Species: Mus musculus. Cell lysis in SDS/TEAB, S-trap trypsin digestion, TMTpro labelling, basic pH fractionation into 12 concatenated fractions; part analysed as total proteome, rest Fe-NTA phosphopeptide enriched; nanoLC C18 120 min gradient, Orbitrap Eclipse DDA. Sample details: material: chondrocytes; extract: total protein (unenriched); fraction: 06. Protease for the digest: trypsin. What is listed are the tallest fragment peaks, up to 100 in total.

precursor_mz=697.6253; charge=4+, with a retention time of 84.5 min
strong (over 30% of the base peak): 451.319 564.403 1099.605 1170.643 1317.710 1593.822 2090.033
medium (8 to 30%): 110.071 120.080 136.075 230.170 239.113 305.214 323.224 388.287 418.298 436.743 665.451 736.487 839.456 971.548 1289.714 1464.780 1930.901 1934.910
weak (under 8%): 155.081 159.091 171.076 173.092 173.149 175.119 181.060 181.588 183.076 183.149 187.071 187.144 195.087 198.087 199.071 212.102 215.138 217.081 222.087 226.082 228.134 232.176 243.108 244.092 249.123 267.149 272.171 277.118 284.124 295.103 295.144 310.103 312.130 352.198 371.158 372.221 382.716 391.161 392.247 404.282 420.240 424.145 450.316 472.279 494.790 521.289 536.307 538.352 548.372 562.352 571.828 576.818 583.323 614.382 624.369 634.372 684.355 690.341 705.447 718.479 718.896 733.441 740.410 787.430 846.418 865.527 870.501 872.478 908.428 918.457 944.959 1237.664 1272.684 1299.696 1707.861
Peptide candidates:
1. (tmtpro)-THLSEVQAFFENQSEATLK(tmtpro): 99%
Modified residues: a TMTpro tag on the N-terminus and a TMTpro tag on K19 | Chemical formula: C112[13C]14H197N27[15N]4O39 | Theoretical neutral mass: 2786.4736 Da | Explained intensity: 62% | Bonds covered: 15 of 18 | Taxon: Mus musculus | Precursor neutral mass: 2786.472 Da
Labelled peaks: {"110.07": "H immonium", "120.08": "F immonium", "155.08": "int. AT-H2O", "173.09": "int. AT", "187.14": "int. TL-CO", "199.07": "int. SE-H2O", "215.14": "int. TL", "217.08": "int. SE", "226.08": "int. EN-H2O", "228.13": "int. VQ", "243.11": "int. NQ", "244.09": "int. EN", "249.12": "int. FE-CO", "267.15": "int. FF-CO", "277.12": "int. FE", "295.14": "int. FF", "305.21": "cleaved tag", "372.22": "b4^2", "391.16": "int. FEN", "436.74": "b5^2", "451.32": "y1", "564.40": "y2", "576.82": "b8-H2O^2", "665.45": "y3", "718.48": "y4-H2O", "736.49": "y4", "865.53": "y5", "872.48": "b5", "918.46": "b13^2", "971.55": "b6", "1099.61": "b7", "1170.64": "b8", "1289.71": "a9", "1299.70": "b9-H2O", "1317.71": "b9", "1464.78": "b10", "1593.82": "b11", "1707.86": "b12"}